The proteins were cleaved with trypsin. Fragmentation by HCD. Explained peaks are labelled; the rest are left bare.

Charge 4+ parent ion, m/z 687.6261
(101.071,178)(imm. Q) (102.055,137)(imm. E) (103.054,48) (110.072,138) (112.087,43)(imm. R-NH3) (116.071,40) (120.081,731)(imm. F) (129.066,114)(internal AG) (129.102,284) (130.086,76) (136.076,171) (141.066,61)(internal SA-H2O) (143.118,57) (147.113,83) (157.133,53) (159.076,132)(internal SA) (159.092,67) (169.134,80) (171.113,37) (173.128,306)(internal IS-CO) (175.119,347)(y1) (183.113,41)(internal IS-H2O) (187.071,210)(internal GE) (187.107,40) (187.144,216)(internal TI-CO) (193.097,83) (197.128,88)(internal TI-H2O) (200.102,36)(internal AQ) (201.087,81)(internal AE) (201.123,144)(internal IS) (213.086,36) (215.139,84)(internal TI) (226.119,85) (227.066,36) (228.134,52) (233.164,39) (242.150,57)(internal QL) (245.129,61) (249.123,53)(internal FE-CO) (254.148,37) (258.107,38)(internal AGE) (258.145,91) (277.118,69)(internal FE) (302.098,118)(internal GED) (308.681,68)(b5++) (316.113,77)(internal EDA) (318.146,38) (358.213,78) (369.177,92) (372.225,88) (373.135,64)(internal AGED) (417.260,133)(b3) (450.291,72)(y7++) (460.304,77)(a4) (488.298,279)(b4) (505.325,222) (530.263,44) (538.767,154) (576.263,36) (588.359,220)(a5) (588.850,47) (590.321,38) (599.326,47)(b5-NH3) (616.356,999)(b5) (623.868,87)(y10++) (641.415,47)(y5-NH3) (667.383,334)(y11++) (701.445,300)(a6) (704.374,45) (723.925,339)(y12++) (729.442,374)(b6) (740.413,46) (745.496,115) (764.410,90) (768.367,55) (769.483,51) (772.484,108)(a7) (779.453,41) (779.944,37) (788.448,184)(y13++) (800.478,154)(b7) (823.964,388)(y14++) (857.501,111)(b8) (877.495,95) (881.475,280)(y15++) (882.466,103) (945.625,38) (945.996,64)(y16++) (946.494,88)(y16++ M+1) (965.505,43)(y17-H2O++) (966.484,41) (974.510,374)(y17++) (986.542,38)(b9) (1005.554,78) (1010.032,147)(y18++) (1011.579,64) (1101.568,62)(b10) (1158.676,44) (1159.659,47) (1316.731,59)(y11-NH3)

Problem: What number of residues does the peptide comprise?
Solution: A total of 24 residues.

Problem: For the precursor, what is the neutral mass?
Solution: 2746.475 Da, obtained as 4 × (m/z − 1.00728).

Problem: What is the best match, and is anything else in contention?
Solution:
* RLFAQLAGEDAEISAFELQTILRR - high

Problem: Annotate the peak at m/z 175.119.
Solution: Identity of m/z 175.119: y1 - the last residue (R), charge 1+.